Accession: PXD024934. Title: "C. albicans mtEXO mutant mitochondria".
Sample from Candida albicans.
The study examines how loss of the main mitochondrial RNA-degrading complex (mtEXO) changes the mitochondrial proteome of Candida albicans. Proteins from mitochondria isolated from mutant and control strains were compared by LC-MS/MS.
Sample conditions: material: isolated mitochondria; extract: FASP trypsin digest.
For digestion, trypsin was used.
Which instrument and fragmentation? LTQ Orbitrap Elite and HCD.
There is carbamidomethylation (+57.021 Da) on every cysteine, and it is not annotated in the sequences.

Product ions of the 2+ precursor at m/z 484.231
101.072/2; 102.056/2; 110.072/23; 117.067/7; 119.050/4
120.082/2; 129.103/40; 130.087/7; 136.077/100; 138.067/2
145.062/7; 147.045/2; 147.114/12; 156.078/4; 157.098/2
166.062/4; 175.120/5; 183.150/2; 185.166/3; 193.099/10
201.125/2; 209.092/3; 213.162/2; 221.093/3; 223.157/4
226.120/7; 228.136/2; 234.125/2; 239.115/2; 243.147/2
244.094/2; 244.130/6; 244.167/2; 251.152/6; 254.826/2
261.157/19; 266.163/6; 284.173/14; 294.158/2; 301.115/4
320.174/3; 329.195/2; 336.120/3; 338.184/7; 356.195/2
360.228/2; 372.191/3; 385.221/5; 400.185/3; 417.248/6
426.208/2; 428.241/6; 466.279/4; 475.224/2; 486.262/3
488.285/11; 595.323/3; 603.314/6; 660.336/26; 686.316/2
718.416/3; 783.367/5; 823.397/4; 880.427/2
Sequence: SGYGDAGVNK, 99%
Modified residues: none | Elemental formula: C40H62N12O16 | Calculated monoisotopic mass: 966.4407 Da | Matched intensity: 64% | Backbone bonds with an ion: 9 of 9 | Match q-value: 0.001 | Protein match: L-lactate dehydrogenase (cytochrome) (CYB2, Q5AKX8) | Position in protein: 489-498 | Species: Candida albicans | Measured neutral mass: 966.447 Da | Residues whose order the peaks leave open: none
Fragment matches: 117.067 = a2 | 129.103 = y1-H2O | 130.087 = y1-NH3 | 136.077 = imm Y | 145.062 = b2 | 147.114 = y1 | 157.098 = int(GV) | 193.099 = int(GY-CO) | 221.093 = int(GY) | 228.136 = int(AGV) | 243.147 = y2-H2O | 244.094 = int(GDA) | 244.130 = y2-NH3 | 261.157 = y2 | 301.115 = int(GDAG) | 336.120 = int(YGD) | 360.228 = y3 | 417.248 = y4 | 475.224 = parent-H2O++ | 488.285 = y5 | 603.314 = y6 | 660.336 = y7 | 823.397 = y8 | 880.427 = y9